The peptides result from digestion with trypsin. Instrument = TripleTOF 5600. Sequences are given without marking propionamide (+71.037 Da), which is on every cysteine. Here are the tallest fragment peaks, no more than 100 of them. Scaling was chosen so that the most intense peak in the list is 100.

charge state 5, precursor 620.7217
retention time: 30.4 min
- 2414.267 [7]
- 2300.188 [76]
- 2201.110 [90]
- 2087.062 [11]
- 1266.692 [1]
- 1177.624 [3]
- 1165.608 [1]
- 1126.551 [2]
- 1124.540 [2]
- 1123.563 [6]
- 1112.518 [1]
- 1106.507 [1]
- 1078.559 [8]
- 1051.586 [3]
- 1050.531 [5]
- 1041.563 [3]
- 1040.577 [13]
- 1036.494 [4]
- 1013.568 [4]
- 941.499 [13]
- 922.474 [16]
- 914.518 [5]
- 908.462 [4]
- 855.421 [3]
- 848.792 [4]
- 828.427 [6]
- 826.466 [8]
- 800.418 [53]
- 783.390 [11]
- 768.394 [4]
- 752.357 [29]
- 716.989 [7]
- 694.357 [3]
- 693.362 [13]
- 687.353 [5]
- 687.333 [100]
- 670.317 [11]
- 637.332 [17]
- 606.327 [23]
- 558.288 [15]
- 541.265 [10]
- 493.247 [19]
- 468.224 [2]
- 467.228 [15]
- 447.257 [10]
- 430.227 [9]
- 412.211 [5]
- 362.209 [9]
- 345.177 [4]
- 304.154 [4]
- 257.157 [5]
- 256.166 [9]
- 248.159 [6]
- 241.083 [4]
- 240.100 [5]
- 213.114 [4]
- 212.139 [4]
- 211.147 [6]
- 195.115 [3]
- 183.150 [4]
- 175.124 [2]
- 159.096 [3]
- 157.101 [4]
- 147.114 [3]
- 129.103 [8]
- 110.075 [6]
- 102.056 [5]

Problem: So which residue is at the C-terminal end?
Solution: Lysine [K].

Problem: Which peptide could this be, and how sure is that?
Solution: KTAEQELVDASERVGLLHSQNTSLMNTK
Match confidence: firm

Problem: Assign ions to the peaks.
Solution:
mz,ion
102.056,Imm-E
129.103,y1-H2O
147.114,y1
212.139,b2-H2O
248.159,y2
345.177,y3-NH3
362.209,y3
412.211,b4-H2O
430.227,b4
493.247,y4
541.265,b5-NH3
558.288,b5
606.327,y5
670.317,b6-NH3
687.333,b6
687.353,y12++
693.362,y6
783.390,b7-NH3
800.418,b7
908.462,y8
1036.494,y9
1106.507,y10-NH3
1123.563,y10
2201.110,y20
2300.188,y21

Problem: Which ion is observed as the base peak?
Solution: The ion at m/z 687.333 is b6, corresponding to the first 6 residues (KTAEQE), charge 1+.

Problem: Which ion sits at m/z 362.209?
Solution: m/z 362.209 = y3; the last 3 residues (NTK), charge 1+.

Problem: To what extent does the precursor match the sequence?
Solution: From the calculated m/z, 620.7206, an error of +1.8 ppm follows.